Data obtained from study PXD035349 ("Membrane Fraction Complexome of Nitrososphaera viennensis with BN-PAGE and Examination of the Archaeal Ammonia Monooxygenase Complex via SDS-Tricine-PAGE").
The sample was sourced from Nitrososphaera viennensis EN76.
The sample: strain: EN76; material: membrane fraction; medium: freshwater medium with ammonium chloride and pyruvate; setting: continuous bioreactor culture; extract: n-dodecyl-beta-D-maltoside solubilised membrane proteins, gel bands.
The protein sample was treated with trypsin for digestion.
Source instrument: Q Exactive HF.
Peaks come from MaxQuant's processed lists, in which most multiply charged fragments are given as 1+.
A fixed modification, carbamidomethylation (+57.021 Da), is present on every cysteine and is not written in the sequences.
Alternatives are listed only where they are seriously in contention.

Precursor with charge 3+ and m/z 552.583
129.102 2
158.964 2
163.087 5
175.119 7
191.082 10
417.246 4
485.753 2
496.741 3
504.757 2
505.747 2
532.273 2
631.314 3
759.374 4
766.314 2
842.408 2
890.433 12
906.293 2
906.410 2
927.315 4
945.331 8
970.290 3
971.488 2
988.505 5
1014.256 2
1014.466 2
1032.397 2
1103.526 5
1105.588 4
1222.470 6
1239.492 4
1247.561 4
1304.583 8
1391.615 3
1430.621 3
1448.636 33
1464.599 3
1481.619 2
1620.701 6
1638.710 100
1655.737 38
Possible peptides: no peptide assigned
Measured neutral mass: 1654.727 Da